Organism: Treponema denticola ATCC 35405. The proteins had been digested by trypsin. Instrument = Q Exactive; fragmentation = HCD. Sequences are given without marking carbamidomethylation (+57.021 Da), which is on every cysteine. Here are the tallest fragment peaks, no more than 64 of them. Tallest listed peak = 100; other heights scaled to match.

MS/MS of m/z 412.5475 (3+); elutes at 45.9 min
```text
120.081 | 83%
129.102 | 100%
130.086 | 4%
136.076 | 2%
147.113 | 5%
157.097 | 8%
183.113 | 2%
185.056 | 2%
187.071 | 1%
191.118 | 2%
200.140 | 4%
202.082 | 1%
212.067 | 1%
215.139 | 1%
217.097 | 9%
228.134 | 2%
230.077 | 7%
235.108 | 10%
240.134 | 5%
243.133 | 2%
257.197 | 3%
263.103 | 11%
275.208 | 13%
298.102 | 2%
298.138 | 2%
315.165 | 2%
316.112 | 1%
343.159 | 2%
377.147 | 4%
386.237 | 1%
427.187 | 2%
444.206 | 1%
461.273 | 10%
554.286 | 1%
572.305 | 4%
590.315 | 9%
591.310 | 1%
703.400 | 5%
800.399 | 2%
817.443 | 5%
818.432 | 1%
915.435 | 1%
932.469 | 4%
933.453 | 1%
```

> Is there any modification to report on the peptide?
Nope.

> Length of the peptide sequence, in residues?
A total of 11 residues.

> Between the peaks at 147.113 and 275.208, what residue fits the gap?
Observed difference: 128.095. Matching residue: lysine (K). Residue mass: 128.095.

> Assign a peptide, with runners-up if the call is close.
GVFDNLEGEKK
Confidence in the match: 0.99

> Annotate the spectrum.
mz,ion
129.102,a2+
120.081,imm. F
275.208,y2+
263.103,FD internal
235.108,FD-CO internal
461.273,y4+
590.315,y5+
157.097,b2+
230.077,DN internal
147.113,y1+
703.400,y6+
817.443,y7+
130.086,y1-NH3+
377.147,FDN internal
572.305,y5-H2O+
932.469,y8+
200.140,NL-CO internal
257.197,y2-H2O+
228.134,NL internal
243.133,LE internal
298.102,EGE-H2O internal
315.165,GEK internal
316.112,EGE internal
386.237,y3-H2O+
215.139,LE-CO internal
187.071,EG internal
915.435,y8-NH3+
202.082,DN-CO internal